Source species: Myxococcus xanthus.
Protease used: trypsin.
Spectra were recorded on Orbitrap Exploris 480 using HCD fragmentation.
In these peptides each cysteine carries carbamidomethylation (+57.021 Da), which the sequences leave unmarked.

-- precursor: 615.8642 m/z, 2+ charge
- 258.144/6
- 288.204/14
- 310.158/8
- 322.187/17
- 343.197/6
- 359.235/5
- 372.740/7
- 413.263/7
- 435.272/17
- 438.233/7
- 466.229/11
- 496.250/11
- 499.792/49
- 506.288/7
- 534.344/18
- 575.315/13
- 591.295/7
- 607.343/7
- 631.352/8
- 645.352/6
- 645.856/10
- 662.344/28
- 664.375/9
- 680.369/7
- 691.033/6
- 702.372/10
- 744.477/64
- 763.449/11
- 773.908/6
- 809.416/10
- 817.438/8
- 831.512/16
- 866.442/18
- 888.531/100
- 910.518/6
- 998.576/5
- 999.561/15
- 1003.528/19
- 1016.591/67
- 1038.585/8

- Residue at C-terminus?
  Arginine (R).

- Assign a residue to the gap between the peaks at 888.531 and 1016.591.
  gap=128.060; residue=glutamine (Q); residue mass=128.059

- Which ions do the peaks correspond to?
  322.19 -> y2, 343.20 -> b3, 372.74 -> y6++, 435.27 -> y3, 499.79 -> y9-H2O++, 534.34 -> y4, 607.34 -> precursor-NH3++, 680.37 -> b7-NH3, 744.48 -> y6, 831.51 -> y7, 888.53 -> y8, 998.58 -> y9-H2O, 999.56 -> y9-NH3, 1016.59 -> y9

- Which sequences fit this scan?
  TLQGSPLVLFR - 99%
Looks chimeric with: IGAVHSVVFAGFSSEALR (3+), giving 288.20 -> y2, 575.32 -> y5, 662.34 -> y6, 664.38 -> b7, 763.45 -> b8, 809.42 -> y7, 866.44 -> y8, 910.52 -> b9